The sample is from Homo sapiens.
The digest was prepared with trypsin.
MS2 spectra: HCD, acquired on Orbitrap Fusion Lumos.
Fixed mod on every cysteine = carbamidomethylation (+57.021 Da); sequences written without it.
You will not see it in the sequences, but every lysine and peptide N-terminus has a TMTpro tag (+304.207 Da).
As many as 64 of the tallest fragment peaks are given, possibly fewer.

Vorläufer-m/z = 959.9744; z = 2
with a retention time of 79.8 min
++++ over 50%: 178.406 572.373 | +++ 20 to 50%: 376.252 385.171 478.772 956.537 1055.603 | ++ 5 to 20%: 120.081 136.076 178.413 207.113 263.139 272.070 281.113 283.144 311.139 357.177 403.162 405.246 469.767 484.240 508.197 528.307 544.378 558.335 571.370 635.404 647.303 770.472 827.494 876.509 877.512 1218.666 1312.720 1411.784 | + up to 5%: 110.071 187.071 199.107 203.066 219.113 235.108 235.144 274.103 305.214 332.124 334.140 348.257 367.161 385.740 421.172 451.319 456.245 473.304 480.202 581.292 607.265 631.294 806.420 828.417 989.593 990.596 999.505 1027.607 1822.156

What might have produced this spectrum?
APVPTGEVYFADSFD 99%

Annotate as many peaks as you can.
Imm-F	120.08
Imm-Y	136.08
internal-GE	187.07
internal-PT	199.11
internal-DS	203.07
internal-SF-CO	207.11
internal-FA	219.11
internal-SF	235.11
internal-VY-CO	235.14
internal-VY	263.14
internal-ADS	274.10
y2+	281.11
internal-YF-CO	283.14
whole tag	305.21
internal-YF	311.14
internal-FAD	334.14
a1+	348.26
b1+	376.25
internal-PTGE	385.17
internal-FADS	421.17
b2+	473.30
internal-PTGEV	484.24
a3+	544.38
b3+	572.37
internal-PVPTGE	581.29
internal-PTGEVY	647.30
b5+	770.47
b6+	827.49
b7+	956.54
a8+	1027.61
b8+	1055.60
b9+	1218.67

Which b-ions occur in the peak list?
b1, b2, b3, b5, b6, b7, b8 and b9.

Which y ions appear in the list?
y2.

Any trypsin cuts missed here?
None.